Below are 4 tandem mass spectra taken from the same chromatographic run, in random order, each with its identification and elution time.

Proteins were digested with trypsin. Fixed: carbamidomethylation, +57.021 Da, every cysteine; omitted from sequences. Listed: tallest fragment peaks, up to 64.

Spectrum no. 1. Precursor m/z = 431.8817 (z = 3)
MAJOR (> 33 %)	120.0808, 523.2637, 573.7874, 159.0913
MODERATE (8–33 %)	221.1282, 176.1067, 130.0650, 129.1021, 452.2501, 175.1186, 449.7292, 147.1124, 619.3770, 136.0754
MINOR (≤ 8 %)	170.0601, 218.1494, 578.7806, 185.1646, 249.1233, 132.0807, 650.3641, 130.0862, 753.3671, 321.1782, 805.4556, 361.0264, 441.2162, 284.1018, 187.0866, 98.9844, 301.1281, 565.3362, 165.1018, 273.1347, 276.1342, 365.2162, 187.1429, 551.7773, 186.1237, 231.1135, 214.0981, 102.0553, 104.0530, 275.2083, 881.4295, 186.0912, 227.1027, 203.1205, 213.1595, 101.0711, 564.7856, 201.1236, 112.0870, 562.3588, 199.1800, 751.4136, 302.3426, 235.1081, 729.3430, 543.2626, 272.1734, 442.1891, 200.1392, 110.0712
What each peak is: y1+ 175.1186, y4++ 321.1782, y6++ 449.7292, y7++ 523.2637, y8++ 573.7874, b2+ 249.1233, y5-NH3+ 753.3671, y6-NH3+ 881.4295, y6-NH3++ 441.2162, y8-H2O++ 564.7856, b2-H2O+ 231.1135, a2+ 221.1282, int FQ 276.1342, immonium Q 101.0711, immonium E 102.0553, immonium R-NH3 112.0870, immonium F 120.0808, immonium Y 136.0754
Suggested sequence: FTFQEYFRR
ID confidence: 0.90
Next best: nothing close
RT (min): 44.3

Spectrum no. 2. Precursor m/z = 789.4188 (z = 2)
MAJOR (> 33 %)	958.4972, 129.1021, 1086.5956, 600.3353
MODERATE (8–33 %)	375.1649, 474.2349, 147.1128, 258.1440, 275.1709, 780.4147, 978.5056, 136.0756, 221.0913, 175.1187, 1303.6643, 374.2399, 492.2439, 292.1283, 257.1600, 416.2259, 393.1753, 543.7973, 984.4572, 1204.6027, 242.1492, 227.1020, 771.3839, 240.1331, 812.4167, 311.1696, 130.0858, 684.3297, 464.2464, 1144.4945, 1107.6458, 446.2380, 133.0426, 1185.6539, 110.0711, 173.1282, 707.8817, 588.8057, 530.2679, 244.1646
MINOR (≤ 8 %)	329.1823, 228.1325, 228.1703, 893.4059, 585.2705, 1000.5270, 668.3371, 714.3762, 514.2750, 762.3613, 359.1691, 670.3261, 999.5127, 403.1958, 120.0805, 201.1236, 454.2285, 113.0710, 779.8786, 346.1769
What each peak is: y1+ 147.1128, y2+ 275.1709, y3+ 374.2399, y5+ 600.3353, y6+ 714.3762, y8+ 958.4972, y9+ 1086.5956, y9++ 543.7973, y10+ 1185.6539, y13++ 707.8817, b2+ 221.0913, b3+ 292.1283, b4+ 393.1753, b5+ 492.2439, b9+ 978.5056, b11+ 1204.6027, b12+ 1303.6643, y1-H2O+ 129.1021, y1-NH3+ 130.0858, y2-H2O+ 257.1600, y2-NH3+ 258.1440, b4-H2O+ 375.1649, b5-H2O+ 474.2349, a5+ 464.2464, precursor-H2O++ 780.4147, int TV-CO 173.1282, int TV 201.1236, int PE 227.1020, int VQ 228.1325, int VK 228.1703, int GATV 329.1823, int PFN 359.1691, int PEVQ 454.2285, int PFNPEV 684.3297, immonium F 120.0805, immonium Y 136.0756
Suggested sequence: YGATVKPFNPEVQK
ID confidence: 0.99
Next best: nothing close
RT (min): 29.5

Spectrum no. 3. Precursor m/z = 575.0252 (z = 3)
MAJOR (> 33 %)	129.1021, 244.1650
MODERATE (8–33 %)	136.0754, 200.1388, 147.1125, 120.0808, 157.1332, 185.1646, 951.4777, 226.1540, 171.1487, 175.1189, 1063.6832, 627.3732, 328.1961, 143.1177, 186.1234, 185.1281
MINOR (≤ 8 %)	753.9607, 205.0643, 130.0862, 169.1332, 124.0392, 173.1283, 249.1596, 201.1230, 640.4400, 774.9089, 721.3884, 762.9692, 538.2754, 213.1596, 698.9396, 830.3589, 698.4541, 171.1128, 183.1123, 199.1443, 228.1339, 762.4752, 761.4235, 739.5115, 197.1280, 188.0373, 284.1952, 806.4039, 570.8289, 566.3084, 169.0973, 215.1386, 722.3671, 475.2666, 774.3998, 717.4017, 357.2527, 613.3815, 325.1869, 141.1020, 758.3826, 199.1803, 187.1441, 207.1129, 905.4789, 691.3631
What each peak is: y1+ 147.1125, y2+ 244.1650, y3+ 357.2527, y6+ 640.4400, y7+ 739.5115, y10+ 1063.6832, y14++ 762.4752, b2+ 200.1388, b3+ 328.1961, b4+ 475.2666, b11++ 570.8289, b12++ 627.3732, y1-H2O+ 129.1021, y1-NH3+ 130.0862, y2-H2O+ 226.1540, y14-NH3++ 753.9607, b2-NH3+ 183.1123, int GII 284.1952, int PVQ 325.1869, immonium F 120.0808
Suggested sequence: AKQFGKPVQVGIIIPK
ID confidence: 0.99
Next best: nothing close
RT (min): 36.2

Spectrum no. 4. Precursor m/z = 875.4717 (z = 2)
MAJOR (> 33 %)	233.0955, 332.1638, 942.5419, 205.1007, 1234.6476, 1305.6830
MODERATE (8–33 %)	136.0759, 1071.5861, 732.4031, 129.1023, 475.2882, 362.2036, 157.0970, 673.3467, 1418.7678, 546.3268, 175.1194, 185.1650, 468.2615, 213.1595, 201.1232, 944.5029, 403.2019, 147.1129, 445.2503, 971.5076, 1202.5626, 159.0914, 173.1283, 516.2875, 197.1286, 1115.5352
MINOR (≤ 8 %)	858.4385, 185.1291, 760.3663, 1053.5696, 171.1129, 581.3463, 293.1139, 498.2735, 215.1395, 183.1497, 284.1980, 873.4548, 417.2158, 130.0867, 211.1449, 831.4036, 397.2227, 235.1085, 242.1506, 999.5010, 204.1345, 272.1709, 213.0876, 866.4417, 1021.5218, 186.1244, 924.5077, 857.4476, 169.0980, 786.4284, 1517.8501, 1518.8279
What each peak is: y1+ 147.1129, y2+ 204.1345, y4+ 362.2036, y5+ 475.2882, y6+ 546.3268, y7+ 732.4031, y9+ 942.5419, y10+ 1071.5861, y11+ 1234.6476, y12+ 1305.6830, y13+ 1418.7678, y14+ 1517.8501, b2+ 233.0955, b3+ 332.1638, b4+ 445.2503, b5+ 516.2875, y1-H2O+ 129.1023, y1-NH3+ 130.0867, y2-H2O+ 186.1244, y10-H2O+ 1053.5696, b5-H2O+ 498.2735, a2+ 205.1007, int IG 171.1129, int PI-CO 183.1497, int IA 185.1291, int VI-CO 185.1650, int PI 211.1449, int VI 213.1595, int AY 235.1085, int AIG 242.1506, int VIA 284.1980, int YE 293.1139, int PIW 397.2227, int PIWA 468.2615, int PIWAI 581.3463, immonium Y 136.0759, immonium W 159.0914
Suggested sequence: TMVIAYEPIWAIGTGK
ID confidence: 0.90
Next best: nothing close
RT (min): 55.7